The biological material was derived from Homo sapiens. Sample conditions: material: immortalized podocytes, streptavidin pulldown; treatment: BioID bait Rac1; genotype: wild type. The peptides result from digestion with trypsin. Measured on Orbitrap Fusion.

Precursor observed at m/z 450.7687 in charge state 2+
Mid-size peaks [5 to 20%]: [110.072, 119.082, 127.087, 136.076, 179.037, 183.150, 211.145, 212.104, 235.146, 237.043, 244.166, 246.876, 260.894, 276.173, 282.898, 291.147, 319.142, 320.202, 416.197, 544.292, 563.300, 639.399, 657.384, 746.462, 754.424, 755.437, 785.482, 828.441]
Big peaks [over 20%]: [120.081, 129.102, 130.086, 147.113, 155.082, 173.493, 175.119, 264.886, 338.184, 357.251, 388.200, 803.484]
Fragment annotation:
mz,ion
147.11,y1
357.25,y3
746.46,y7
803.48,y8
155.08,b2
212.10,b3
416.20,b5
544.29,b6
754.42,b8
129.10,y1-H2O
130.09,y1-NH3
127.09,a2
388.20,a5
319.14,GGGF internal
120.08,imm(F)
Potential peptides:
1. PGGGFKPIK: 0.99
Modifications: none
Formula: C43H69N11O10
Monoisotopic mass: 899.5229 Da
Matched intensity: 55%
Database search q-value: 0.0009
Protein match: SH2 domain-containing adapter protein B (SHB, Q15464)
Organism: Homo sapiens